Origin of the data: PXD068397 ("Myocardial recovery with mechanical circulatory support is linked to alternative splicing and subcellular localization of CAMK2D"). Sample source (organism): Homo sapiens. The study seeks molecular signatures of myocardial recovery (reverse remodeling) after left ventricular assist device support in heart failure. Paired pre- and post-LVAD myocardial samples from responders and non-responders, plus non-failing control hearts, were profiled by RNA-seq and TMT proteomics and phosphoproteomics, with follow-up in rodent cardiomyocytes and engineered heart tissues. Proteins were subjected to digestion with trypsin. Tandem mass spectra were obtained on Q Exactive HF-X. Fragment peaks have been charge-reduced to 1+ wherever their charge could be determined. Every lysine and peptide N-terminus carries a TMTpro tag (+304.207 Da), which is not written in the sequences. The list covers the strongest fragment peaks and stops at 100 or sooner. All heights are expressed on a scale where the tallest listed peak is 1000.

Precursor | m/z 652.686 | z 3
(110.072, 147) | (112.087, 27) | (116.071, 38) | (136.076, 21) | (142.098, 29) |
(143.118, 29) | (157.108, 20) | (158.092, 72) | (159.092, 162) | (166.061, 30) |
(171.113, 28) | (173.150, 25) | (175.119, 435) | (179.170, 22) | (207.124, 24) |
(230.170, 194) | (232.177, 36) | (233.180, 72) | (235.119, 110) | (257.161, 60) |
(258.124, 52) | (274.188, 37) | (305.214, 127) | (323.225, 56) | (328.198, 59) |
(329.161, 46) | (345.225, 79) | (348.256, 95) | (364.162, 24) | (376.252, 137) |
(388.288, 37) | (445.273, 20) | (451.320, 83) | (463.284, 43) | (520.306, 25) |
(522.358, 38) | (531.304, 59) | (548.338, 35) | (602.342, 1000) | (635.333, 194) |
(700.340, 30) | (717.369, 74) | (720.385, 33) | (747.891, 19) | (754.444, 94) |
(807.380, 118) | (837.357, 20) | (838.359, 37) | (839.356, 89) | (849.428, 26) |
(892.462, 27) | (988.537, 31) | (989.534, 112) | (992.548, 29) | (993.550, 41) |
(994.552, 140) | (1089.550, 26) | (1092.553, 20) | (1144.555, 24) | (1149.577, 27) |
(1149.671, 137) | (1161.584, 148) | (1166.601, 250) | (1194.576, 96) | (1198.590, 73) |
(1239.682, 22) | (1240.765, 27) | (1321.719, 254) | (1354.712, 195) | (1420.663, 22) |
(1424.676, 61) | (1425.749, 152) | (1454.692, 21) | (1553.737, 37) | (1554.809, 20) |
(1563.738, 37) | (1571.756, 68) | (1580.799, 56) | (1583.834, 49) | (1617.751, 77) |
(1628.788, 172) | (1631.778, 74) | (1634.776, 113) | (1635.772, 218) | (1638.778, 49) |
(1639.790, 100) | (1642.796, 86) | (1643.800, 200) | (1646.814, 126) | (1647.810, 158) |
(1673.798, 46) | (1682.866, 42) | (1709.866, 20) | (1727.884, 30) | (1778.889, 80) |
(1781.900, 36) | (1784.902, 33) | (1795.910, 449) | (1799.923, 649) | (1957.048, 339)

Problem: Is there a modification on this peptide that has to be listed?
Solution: No, there is none to report.

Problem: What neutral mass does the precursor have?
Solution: Evaluating 3 × (m/z − 1.00728) gives 1955.036 Da.

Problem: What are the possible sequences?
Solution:
1. ASGDGDKDAWAVR	almost certain, 99%

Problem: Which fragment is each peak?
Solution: 112.087 [imm. R-17], 157.108 [y1-18], 158.092 [y1-17], 159.092 [imm. W], 175.119 [y1], 257.161 [y2-17], 274.188 [y2], 305.214 [tag ion], 328.198 [y3-17], 329.161 [internal-AWA], 345.225 [y3], 348.256 [a1], 376.252 [b1], 445.273 [b2-18], 463.284 [b2], 520.306 [b3], 531.304 [y4], 602.342 [y5], 635.333 [b4], 700.340 [y6-17], 717.369 [y6], 720.385 [internal-DGDK], 807.380 [b6], 1149.671 [y7], 1239.682 [b7], 1321.719 [y9], 1354.712 [b8], 1425.749 [b9], 1580.799 [y12], 1682.866 [b11]

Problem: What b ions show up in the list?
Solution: b1, b2, b3, b4, b6, b7, b8, b9 and b11.